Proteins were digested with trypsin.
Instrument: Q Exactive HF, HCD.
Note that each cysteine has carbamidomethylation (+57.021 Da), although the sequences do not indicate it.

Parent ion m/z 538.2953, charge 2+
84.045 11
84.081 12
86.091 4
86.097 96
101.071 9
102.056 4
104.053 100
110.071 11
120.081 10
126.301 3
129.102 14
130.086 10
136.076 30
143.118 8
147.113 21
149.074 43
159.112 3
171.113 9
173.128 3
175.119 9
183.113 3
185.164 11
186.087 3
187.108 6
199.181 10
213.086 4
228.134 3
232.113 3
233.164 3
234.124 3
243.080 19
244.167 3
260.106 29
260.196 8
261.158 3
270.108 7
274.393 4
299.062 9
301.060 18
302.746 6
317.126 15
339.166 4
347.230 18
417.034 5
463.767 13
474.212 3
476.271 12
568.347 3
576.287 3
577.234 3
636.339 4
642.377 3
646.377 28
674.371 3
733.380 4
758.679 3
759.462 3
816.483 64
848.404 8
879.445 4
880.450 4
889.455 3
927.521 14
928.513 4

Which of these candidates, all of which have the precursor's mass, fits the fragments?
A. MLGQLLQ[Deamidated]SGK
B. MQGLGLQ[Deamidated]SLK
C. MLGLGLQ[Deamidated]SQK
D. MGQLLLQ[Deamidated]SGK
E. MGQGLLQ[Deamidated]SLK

B
b and y ions that find a matching peak: 2 for A, 9 for B, 1 for C, 4 for D and 6 for E.

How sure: 99%
Ions assigned:
m/z 147.113: y1
m/z 260.196: y2
m/z 347.230: y3
m/z 476.271: y4
m/z 646.377: y6
m/z 759.462: y7
m/z 816.483: y8
m/z 260.106: b2
m/z 317.126: b3
m/z 129.102: y1-18
m/z 130.086: y1-17
m/z 927.521: y9-17
m/z 463.767: y9-18^2+
m/z 243.080: b2-17
m/z 232.113: a2
m/z 143.118: internal GL-28
m/z 171.113: internal GL
m/z 186.087: internal QG
m/z 228.134: internal GLG
m/z 84.045: immonium Q-17
m/z 84.081: immonium K-17
m/z 86.097: immonium L/I
m/z 101.071: immonium Q
m/z 104.053: immonium M